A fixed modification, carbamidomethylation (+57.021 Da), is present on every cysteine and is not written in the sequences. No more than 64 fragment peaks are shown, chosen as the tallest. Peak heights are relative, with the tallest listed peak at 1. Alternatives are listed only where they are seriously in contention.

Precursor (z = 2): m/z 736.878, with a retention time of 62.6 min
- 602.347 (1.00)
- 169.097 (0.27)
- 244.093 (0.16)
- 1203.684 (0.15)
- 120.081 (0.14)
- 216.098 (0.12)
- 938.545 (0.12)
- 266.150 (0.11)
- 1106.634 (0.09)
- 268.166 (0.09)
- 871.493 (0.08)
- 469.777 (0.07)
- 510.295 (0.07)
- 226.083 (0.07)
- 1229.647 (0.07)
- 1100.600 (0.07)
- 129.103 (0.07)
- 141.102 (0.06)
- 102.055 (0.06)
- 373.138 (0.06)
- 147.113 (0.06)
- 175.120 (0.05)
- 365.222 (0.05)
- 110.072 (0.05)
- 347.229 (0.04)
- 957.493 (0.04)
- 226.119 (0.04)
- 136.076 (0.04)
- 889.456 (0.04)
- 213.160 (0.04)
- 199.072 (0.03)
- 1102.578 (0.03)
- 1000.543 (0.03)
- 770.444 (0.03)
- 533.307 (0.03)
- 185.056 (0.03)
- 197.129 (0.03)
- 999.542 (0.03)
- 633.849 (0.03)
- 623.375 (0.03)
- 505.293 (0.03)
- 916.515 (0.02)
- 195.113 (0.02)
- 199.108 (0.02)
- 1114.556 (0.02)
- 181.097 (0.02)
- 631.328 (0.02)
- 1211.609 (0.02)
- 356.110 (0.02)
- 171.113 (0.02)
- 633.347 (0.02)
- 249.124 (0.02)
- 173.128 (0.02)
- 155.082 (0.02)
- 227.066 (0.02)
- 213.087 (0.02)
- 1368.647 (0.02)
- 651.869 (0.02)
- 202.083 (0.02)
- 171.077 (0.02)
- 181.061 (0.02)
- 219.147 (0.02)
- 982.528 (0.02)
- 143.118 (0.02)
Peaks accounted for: y(1) = 147.113, y(3) = 347.229, y(4) = 510.295, y(5) = 623.375, y(6) = 770.444, y(7) = 871.493, y(8) = 999.542, y(9) = 1100.600, y(10) = 1229.647, b(2) = 244.093, b(3) = 373.138, y(1)-H2O = 129.103, y(8)-NH3 = 982.528, b(2)-H2O = 226.083, b(2)-NH3 = 227.066, b(3)-NH3 = 356.110, a(2) = 216.098, imm E = 102.055, imm F = 120.081, imm Y = 136.076, y(8) 13C = 1000.543
Suggested sequence: NEETQTFIYSLK
Match confidence: 90%
PTMs: none
Calculated monoisotopic mass: 1471.7195 Da
Share of listed intensity explained: 31%
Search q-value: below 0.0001
From protein: Fibronectin type III and SPRY domain-containing protein 1 (Fsd1, Q7TPM6)
Protein's organism: Mus musculus
Precursor neutral mass: 1471.741 Da
Residues whose order the peaks leave open: N1-E2, S10-L11

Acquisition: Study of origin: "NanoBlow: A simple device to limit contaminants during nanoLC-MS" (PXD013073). The specimen is from Mus musculus. Conditions of this sample: material: brain tryptic digest; dose: 100 ng peptide injected. The proteins had been digested by trypsin. Precursors were fragmented using HCD; instrument: Q Exactive.